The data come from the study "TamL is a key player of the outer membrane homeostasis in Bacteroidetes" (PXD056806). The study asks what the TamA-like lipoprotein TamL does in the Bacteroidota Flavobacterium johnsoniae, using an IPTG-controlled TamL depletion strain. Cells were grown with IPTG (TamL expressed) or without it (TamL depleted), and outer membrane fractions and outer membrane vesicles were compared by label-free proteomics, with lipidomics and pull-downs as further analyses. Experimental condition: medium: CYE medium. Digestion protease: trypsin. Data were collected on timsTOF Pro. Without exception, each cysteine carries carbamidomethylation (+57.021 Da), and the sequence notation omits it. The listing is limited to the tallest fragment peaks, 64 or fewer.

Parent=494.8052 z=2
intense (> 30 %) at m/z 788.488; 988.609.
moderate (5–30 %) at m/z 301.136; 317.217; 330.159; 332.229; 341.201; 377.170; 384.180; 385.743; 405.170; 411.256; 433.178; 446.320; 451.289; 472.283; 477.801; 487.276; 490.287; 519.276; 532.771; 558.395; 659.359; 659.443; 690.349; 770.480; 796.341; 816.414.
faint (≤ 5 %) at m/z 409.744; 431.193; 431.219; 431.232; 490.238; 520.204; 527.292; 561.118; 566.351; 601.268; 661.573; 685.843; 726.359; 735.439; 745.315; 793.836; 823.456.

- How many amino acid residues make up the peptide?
  Residue count: 9.

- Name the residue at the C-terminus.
  Lysine (K)

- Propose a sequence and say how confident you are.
  #1 SIETLIGKK - 0.99

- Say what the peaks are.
  b(3) = 330.159, y(3) = 332.229, y(7)-H2O^2+ = 385.743, b(4) = 431.219, y(8)^2+ = 451.289, y(5) = 558.395, y(6) = 659.443, y(7)-H2O = 770.480, y(7) = 788.488

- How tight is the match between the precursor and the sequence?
  By calculation the m/z is 494.8055, which means an error of -0.6 ppm.

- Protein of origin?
  DNA polymerase I (polA, A0A1J7CBA3), residues 491 to 499.

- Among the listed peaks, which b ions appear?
  b3 and b4.